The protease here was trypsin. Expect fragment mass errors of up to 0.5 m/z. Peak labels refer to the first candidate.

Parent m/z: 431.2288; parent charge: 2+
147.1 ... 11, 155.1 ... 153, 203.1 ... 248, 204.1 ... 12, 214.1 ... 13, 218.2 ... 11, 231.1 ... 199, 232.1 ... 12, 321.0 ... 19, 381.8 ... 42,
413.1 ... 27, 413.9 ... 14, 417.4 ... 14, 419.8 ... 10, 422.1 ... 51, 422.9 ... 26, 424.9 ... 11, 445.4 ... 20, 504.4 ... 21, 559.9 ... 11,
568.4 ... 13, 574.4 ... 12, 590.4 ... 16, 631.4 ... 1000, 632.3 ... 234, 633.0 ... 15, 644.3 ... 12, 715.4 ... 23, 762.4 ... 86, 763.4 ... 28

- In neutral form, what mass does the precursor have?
  Multiplying (m/z − 1.00728) by 2 gives a neutral mass of 860.443 Da.

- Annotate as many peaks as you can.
  y1 +K at 147.1; y2 +A at 218.2; y6 at 631.4; y7 +M at 762.4; y7^2+ at 381.8; b2 +VM at 231.1; b6 at 644.3; b7 +A at 715.4; a2 at 203.1; precursor-18^2+ at 422.1; y6 M+1 at 632.3; y7 M+1 at 763.4

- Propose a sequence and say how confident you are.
  VMGEQVAK (99%)